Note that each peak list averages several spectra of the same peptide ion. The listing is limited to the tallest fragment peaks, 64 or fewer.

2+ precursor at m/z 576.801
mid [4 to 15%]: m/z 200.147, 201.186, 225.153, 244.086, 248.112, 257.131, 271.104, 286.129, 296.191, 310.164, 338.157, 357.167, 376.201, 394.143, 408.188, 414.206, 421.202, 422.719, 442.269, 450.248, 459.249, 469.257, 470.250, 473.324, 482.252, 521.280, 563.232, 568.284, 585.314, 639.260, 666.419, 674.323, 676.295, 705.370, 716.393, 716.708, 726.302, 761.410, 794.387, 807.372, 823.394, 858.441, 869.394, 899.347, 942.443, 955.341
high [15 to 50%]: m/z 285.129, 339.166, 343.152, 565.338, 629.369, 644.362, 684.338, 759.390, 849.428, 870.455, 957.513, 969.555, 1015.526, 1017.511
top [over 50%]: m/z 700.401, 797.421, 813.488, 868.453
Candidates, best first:
- HFALYAFAGR [99%]
Modifications: none
Molecular formula: C56H77N15O12
Monoisotopic mass: 1151.5876 Da
Share of listed intensity explained: 33%
Stretches of unproven order: F7-R10
Assignments: y8 at 868.453 | y7 at 797.421 | y9 at 1015.526 | y6 at 684.338 | b2 at 285.129 | b3-H2O at 338.157 | prec-NH3(2+) at 568.284 | b4 at 469.257 | a2 at 257.131 | y5 at 521.280 | y4 at 450.248 | b2 13C at 286.129

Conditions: Sample organism: Zea mays. These are CID spectra.